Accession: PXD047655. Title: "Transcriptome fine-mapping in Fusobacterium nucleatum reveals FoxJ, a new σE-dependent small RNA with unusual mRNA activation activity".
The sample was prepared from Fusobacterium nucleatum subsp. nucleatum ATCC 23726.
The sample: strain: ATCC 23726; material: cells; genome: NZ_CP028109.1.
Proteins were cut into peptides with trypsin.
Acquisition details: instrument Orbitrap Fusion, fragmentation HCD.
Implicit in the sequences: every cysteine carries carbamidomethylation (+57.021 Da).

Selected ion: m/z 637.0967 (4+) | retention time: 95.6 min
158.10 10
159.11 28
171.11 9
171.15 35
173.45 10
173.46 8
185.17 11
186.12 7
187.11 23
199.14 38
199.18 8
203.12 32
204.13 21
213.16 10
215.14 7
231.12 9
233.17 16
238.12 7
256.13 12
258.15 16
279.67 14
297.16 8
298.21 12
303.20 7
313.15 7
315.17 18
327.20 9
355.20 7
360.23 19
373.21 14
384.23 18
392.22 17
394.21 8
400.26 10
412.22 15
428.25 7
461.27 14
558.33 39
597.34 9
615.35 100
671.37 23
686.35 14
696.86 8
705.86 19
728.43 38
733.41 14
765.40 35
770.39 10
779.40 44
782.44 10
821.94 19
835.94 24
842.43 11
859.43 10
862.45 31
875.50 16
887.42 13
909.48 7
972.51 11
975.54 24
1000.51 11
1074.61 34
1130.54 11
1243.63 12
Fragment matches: 615.35 y7; 779.40 b15++; 558.33 y6; 728.43 y8; 159.11 a2; 835.94 b16++; 671.37 b7; 187.11 b2; 204.13 y2; 360.23 y4; 705.86 b14++; 315.17 b4; 258.15 b3; 875.50 y9; 412.22 int PTGVG; 461.27 y5; 279.67 y6++; 256.13 int GPT; 770.39 b15-H2O++; 400.26 a5; 171.11 int VA; 597.34 y7-H2O; 696.86 b14-H2O++; 297.16 b4-H2O; 355.20 int PTGV; 909.48 b17++; 428.25 b5; 313.15 int GPTG; 186.12 y2-H2O; 303.20 y3; 238.12 int GPT-H2O
Call: SVAGLKDPNRPMGSFIFLGPTGVGK
Est. probability: 99%
Competing matches: none
Chemical formula: C115H185N31O32S
Theoretical neutral mass: 2544.3523 Da
Bonds covered: 15 of 24
From protein: Chaperone protein ClpB (clpB, Q8RHQ8)
Residues: 588-612
Precursor neutral mass: 2544.358 Da
Residues whose order the peaks leave open: S1-V2, K6-D7, P8-S14, G24-K25
Likely co-fragmented peptide: VVVIEDLISTGK (2+, m/z 636.87): 199.14 b2; 298.21 b3; 392.22 y4; 733.41 y7; 862.45 y8; 975.54 y9; 1074.61 y10